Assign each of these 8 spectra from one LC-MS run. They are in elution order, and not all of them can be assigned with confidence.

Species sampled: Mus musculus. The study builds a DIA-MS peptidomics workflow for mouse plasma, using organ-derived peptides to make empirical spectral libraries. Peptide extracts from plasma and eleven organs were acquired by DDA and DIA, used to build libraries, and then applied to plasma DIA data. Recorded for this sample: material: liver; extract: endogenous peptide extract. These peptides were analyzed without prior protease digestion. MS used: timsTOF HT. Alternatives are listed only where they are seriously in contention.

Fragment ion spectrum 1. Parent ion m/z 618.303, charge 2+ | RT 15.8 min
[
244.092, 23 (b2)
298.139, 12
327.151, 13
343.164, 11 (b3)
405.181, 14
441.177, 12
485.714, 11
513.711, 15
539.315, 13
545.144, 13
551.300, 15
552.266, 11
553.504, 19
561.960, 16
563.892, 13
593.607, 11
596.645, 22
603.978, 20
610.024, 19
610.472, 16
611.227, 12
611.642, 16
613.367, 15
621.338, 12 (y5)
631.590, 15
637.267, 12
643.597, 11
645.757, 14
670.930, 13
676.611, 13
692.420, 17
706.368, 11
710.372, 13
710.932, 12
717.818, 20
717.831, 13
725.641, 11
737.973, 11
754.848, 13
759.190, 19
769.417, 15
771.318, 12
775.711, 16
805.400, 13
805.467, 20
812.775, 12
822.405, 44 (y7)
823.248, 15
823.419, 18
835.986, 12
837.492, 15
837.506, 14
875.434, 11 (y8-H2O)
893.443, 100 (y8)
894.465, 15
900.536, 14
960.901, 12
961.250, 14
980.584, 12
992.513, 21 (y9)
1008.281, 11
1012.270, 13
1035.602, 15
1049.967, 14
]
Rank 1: DQVANSAFVER (prob. 85%) or something else (prob. 15%)

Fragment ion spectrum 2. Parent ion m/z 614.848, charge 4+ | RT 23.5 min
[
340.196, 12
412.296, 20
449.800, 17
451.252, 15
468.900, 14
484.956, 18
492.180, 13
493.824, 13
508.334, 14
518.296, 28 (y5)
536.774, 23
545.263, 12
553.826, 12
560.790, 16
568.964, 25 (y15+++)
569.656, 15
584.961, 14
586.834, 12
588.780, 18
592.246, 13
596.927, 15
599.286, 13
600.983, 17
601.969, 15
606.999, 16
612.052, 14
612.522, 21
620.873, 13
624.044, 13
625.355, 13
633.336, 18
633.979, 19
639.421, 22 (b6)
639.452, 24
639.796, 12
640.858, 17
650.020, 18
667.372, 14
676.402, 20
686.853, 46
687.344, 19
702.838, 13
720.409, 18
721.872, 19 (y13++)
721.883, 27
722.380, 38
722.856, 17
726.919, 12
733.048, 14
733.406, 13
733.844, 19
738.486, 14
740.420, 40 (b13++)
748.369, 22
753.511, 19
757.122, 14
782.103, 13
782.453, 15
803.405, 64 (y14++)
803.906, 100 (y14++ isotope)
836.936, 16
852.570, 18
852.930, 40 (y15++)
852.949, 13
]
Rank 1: [Acetyl]-AGKKVLIVYAHQEPKSFNGSLK (prob. 90%)

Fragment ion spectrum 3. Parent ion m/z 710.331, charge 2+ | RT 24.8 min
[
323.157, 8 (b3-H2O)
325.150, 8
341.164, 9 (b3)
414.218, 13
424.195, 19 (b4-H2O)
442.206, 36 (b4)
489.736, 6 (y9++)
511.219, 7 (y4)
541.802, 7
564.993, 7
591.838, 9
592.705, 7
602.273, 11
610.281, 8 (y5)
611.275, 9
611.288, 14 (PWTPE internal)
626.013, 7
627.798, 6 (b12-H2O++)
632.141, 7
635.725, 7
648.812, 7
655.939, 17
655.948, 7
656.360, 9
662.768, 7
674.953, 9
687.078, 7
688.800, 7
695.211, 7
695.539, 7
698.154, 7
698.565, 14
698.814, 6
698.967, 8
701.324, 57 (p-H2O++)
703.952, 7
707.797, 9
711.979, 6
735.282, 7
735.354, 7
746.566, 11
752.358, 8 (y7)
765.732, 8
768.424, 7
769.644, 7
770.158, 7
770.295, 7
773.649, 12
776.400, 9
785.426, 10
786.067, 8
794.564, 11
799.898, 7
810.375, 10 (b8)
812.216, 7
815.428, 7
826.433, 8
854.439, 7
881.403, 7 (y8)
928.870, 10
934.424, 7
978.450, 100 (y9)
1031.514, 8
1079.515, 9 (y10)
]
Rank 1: GPWTPEAAVEHPE (prob. 99%)

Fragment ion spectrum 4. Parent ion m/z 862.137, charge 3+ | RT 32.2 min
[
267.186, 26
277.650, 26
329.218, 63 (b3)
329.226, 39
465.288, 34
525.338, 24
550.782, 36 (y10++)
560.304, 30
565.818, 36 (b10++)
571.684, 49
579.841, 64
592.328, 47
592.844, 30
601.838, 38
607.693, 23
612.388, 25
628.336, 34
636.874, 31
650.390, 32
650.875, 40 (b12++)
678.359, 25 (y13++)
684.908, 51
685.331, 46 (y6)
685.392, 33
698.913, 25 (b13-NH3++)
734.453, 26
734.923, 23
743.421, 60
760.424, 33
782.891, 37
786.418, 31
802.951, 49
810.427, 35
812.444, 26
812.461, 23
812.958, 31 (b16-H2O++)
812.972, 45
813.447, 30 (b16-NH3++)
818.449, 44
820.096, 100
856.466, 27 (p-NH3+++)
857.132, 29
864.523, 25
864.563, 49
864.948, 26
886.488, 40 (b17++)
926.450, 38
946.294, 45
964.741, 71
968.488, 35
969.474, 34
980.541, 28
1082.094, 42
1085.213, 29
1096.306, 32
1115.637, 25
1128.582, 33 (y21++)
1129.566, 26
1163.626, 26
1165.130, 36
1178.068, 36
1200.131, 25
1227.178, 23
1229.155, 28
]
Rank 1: KTVPKTVDNFVALATGEKGFGYKN (prob. 90%)

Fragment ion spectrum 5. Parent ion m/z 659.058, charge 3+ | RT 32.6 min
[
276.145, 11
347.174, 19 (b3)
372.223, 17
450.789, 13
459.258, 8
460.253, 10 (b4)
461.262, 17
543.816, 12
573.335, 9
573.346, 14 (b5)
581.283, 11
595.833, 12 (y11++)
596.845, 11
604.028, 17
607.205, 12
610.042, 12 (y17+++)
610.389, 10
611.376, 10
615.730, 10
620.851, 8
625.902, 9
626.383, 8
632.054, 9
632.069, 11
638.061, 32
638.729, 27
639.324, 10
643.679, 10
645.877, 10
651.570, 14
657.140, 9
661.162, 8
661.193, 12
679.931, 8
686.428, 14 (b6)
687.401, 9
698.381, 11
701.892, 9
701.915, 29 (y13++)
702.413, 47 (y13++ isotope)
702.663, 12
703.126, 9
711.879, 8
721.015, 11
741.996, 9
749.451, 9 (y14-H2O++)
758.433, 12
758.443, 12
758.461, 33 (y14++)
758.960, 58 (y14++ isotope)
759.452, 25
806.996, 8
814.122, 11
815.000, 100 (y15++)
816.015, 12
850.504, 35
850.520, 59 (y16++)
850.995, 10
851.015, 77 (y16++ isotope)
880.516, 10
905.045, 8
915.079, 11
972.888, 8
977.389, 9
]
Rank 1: M[Oxidation]KALILVGGYGTRLRPLT (prob. 90%)

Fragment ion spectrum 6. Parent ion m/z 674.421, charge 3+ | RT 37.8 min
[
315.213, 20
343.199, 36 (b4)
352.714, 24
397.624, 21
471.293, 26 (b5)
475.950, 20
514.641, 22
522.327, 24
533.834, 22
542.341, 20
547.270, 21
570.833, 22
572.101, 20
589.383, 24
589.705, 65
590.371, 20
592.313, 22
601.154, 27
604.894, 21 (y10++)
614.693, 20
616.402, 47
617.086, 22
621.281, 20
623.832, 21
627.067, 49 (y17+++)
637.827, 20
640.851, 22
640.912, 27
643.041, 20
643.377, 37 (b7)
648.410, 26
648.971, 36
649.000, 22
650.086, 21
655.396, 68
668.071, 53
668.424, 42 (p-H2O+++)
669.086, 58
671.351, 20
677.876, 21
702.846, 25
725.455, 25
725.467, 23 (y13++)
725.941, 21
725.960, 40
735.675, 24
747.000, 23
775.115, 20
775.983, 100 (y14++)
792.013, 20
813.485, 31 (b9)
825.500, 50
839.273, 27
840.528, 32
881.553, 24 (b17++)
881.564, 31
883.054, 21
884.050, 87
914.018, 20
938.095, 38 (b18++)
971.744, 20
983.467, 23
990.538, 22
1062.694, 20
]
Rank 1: AAISKTAVAPIERVKLLLQ (prob. 90%)

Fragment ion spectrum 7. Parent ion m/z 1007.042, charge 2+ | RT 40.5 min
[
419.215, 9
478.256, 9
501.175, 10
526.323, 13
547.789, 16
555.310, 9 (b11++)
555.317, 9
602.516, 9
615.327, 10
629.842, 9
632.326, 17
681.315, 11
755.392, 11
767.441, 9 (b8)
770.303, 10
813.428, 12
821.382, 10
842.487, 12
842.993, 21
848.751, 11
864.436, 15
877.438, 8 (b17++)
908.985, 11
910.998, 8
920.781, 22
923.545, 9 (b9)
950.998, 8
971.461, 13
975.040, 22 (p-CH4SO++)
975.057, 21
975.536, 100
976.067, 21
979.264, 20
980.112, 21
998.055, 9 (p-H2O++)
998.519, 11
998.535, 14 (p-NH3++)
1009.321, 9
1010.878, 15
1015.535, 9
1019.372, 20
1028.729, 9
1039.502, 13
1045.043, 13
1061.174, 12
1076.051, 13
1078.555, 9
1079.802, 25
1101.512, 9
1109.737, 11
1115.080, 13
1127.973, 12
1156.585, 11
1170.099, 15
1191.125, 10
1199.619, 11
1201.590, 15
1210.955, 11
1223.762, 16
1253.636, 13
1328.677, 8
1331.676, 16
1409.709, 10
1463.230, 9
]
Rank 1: ANNLLAGLRGEAM[Oxidation]PSELKL (prob. 60%) or something else (prob. 40%)

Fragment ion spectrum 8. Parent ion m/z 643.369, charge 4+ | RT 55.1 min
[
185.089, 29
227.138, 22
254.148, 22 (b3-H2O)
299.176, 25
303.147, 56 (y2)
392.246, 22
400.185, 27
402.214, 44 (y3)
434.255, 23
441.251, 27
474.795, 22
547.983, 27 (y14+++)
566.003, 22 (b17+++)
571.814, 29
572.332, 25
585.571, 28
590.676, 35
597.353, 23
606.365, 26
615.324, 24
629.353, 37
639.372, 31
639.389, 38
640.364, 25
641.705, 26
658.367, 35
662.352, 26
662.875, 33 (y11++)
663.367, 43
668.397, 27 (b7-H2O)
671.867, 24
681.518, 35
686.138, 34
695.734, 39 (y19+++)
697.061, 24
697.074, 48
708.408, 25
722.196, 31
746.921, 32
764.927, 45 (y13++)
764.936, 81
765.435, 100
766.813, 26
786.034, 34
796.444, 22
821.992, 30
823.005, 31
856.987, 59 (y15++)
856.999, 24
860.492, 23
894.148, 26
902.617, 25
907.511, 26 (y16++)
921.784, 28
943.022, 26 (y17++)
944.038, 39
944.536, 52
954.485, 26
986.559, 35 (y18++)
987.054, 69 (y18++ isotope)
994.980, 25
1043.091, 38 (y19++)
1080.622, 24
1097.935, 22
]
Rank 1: GLTTILSATALGFLAHKRGLFVHF (prob. 90%)